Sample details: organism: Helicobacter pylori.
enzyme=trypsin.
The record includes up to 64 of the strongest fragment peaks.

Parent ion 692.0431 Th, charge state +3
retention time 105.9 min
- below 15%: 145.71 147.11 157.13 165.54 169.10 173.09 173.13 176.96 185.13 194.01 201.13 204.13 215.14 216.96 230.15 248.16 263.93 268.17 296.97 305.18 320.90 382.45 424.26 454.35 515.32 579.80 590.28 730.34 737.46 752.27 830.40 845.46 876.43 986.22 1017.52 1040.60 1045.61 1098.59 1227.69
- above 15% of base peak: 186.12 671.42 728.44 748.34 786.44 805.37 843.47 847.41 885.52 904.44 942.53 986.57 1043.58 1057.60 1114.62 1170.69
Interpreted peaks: 147.11 is y1 +K; 248.16 is y2 +T; 671.42 is y6; 786.44 is y7 +D; 885.52 is y8 +V; 986.57 is y9 +T; 1057.60 is y10 +A; 1170.69 is y11 +L; 186.12 is b1 +(cam)-K; 590.28 is b5; 748.34 is b7 +SA; 805.37 is b8 +G; 904.44 is b9 +V; 1017.52 is b10 +L; 230.15 is y2-H2O; 730.34 is b7-H2O; 157.13 is internal LA-CO; 173.09 is internal AT; 173.13 is internal TV-CO; 185.13 is internal LA; 201.13 is internal TV; 215.14 is internal IT
Putative IDs:
- (cam)-KTTDSSAGVLATVDGRPITK	75%
- K(cam)TTDSSAGVLATVDGRPITK	10%
Protein's organism: Helicobacter pylori | Measured neutral mass: 2073.107 Da